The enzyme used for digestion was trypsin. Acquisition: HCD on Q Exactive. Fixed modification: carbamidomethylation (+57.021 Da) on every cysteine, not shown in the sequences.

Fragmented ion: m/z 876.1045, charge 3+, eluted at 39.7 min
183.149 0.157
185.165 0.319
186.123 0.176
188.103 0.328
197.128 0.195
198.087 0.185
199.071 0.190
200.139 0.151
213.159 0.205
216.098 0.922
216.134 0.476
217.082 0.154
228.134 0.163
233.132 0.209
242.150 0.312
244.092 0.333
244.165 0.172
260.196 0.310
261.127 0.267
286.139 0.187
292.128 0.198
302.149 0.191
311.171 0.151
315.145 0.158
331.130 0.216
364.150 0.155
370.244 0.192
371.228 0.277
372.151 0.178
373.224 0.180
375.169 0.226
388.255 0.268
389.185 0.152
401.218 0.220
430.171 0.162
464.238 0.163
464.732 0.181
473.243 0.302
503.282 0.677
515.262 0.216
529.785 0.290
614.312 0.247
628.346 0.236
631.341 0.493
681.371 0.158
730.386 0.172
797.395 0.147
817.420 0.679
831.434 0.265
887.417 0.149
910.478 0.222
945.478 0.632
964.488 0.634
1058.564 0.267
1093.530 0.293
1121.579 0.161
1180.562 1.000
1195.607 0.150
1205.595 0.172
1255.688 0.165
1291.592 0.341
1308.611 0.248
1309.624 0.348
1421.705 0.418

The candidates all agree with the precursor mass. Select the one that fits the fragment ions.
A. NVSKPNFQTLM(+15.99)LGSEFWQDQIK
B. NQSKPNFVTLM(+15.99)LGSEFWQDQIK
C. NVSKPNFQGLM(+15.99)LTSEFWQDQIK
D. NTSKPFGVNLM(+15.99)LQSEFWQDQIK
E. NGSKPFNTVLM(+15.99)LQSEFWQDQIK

NTSKPFGVNLM(+15.99)LQSEFWQDQIK, listed as D. The number of matched b and y ions is 8 for A, 8 for B, 8 for C, 17 for D and 15 for E.

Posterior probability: 0.99
Peak labels: 188.103 = a2, 198.087 = b2-H2O, 199.071 = b2-NH3, 200.139 = int(NL-CO), 216.098 = b2, 216.134 = int(SK), 217.082 = int(SE), 228.134 = int(NL), 233.132 = int(LM(+15.99)-CO), 242.150 = int(LQ), 244.092 = int(QD), 260.196 = y2, 261.127 = int(LM(+15.99)), 302.149 = int(PFG), 315.145 = int(WQ), 364.150 = int(SEF), 370.244 = y3-H2O, 371.228 = y3-NH3, 372.151 = int(QDQ), 373.224 = int(KPF), 375.169 = int(NLM(+15.99)), 388.255 = y3, 389.185 = int(M(+15.99)LQ), 401.218 = int(PFGV), 430.171 = int(WQD), 464.238 = b9-H2O^2, 464.732 = b9-NH3^2, 473.243 = b9^2, 503.282 = y4, 515.262 = int(PFGVN), 529.785 = b10^2, 614.312 = y5-NH3, 628.346 = int(PFGVNL), 631.341 = y5, 817.420 = y6, 831.434 = b8, 945.478 = b9, 964.488 = y7, 1058.564 = b10, 1093.530 = y8, 1180.562 = y9, 1205.595 = b11, 1291.592 = y10-NH3, 1308.611 = y10, 1309.624 = y10 M+1, 1421.705 = y11